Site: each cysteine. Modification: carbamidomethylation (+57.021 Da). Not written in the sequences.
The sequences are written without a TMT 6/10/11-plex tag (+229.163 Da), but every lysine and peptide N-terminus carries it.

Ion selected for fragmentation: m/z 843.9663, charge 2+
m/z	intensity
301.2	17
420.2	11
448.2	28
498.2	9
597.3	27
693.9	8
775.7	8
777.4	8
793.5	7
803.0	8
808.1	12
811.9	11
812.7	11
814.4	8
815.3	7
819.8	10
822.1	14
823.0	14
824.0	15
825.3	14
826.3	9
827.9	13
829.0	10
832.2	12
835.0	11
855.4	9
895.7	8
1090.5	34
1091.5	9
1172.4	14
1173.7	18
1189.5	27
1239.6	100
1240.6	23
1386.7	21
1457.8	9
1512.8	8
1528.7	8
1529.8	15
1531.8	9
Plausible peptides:
* AFPGTEEEVPILR (very high)
Mods: only the fixed ones
Theoretical neutral mass: 1685.9191 Da
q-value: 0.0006
Observed mass: 1685.918 Da
Residues whose order the peaks leave open: P3-E6, P10-L12
Annotated peaks:
301.2	17	b1
420.2	11	a2
448.2	28	b2
498.2	9	y4
597.3	27	y5
693.9	8	y12++
775.7	8	unknown
777.4	8	unknown
793.5	7	unknown
803.0	8	unknown
808.1	12	unknown
811.9	11	unknown
812.7	11	unknown
814.4	8	b6-H2O
815.3	7	unknown
819.8	10	unknown
822.1	14	unknown
823.0	14	unknown
824.0	15	unknown
825.3	14	unknown
826.3	9	unknown
827.9	13	unknown
829.0	10	unknown
832.2	12	unknown
835.0	11	precursor-H2O++
855.4	9	y7
895.7	8	unknown
1090.5	34	b8
1091.5	9	b8 M+1
1172.4	14	unknown
1173.7	18	unknown
1189.5	27	b9
1239.6	100	y11
1240.6	23	y11 M+1
1386.7	21	y12
1457.8	9	unknown
1512.8	8	b12
1528.7	8	unknown
1529.8	15	unknown
1531.8	9	unknown

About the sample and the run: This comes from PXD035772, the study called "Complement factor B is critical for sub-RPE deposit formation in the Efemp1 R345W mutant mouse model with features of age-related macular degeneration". The sample under study is from Mus musculus. For digestion, trypsin was used. Instrument used: Orbitrap Fusion Lumos. Fragmentation used: CID. The fragment scans are low resolution (about ±0.5 m/z).